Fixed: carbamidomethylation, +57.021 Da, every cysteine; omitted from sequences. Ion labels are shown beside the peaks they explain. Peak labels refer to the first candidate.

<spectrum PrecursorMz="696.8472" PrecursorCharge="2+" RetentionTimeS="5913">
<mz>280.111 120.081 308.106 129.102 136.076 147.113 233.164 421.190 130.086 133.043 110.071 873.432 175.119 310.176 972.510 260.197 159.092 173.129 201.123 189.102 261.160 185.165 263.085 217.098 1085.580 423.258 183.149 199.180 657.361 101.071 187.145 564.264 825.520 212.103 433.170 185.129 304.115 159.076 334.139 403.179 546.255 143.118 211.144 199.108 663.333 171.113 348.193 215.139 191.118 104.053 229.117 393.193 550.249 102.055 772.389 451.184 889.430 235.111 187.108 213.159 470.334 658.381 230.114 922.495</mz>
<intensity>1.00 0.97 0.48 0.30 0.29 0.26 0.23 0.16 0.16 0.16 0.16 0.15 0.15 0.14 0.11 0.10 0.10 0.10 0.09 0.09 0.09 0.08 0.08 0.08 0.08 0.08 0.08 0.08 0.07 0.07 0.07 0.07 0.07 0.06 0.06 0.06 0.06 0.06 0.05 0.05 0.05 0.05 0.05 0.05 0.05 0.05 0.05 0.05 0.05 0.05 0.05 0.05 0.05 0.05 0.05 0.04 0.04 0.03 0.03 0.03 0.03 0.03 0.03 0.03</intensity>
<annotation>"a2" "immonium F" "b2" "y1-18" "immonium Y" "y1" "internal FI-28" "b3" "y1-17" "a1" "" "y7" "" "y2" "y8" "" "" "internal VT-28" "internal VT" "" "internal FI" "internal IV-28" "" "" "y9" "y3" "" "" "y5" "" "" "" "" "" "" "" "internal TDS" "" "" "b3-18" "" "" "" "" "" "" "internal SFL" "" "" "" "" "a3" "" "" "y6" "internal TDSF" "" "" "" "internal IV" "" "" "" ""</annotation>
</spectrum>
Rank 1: CFIVTDSFLYK (very high)
Theoretical neutral mass: 1391.6795 Da; Mass error: +0.2 ppm; Intensity explained: 70%; Bond coverage: 8 of 10; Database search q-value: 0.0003; Observed mass: 1391.680 Da

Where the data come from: Multi-omics study (metagenomics, metatranscriptomics, metabolomics and metaproteomics) of fecal microbiomes from people with Parkinson's disease, people with idiopathic REM sleep behaviour disorder (a prodrome of Parkinson's disease) and healthy controls. These runs are label-free metaproteomics of stool samples, aimed at functional differences of the gut microbiome between the groups. Experimental condition: organism: human gut metagenome; material: feces. The peptides come from proteins digested with trypsin. MS instrument: Q Exactive HF.